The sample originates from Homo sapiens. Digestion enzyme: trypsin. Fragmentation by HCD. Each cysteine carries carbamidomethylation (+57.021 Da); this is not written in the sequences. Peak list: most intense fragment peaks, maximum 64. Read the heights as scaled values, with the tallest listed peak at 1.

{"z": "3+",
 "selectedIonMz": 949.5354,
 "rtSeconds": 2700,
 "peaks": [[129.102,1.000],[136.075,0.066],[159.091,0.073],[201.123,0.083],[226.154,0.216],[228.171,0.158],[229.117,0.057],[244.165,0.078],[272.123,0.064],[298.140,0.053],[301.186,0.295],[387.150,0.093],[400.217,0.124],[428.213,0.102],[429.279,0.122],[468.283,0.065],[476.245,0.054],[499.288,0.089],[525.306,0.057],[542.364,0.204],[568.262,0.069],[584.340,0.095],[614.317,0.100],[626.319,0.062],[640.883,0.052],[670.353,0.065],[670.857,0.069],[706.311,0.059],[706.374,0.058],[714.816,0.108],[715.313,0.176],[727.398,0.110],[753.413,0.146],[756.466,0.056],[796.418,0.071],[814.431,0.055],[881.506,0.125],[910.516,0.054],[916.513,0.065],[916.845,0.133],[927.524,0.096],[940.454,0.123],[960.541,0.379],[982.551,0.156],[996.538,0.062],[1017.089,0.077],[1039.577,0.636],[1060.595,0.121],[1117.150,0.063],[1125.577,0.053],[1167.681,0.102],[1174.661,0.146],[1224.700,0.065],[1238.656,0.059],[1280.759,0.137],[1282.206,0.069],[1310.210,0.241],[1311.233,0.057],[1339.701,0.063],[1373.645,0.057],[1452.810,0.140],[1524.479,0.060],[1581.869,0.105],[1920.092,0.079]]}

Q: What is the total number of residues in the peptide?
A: The peptide is 27 residues long.

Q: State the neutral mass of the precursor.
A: 2845.584 Da, found by subtracting 1.00728 from the m/z and multiplying the difference by 3.

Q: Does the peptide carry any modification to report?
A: No.

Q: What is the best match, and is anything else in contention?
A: VKGDVDISLPKLEGDLKGPEVDIKGPK
Certainty: 99%

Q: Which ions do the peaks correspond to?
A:
m/z 129.102: y1-H2O+
m/z 201.123: internal IS
m/z 226.154: y2-H2O+
m/z 228.171: b2+
m/z 229.117: internal DI
m/z 244.165: y2+
m/z 272.123: internal GDV
m/z 301.186: y3+
m/z 387.150: internal GDVD
m/z 400.217: b4+
m/z 429.279: y4+
m/z 468.283: internal PKLE
m/z 499.288: b5+
m/z 525.306: internal PKLEG
m/z 542.364: y5+
m/z 584.340: y11++
m/z 614.317: b6+
m/z 640.883: y12++
m/z 727.398: b7+
m/z 756.466: y7+
m/z 796.418: b8-H2O+
m/z 814.431: b8+
m/z 916.513: y26+++
m/z 916.845: y26+++ isotope
m/z 927.524: b9+
m/z 960.541: y18++
m/z 982.551: y9+
m/z 1017.089: y19++
m/z 1039.577: y10+
m/z 1060.595: y20++
m/z 1117.150: y21++
m/z 1167.681: y11+
m/z 1174.661: y22++
m/z 1280.759: y12+
m/z 1310.210: y25++
m/z 1452.810: y14+
m/z 1581.869: y15+
m/z 1920.092: y18+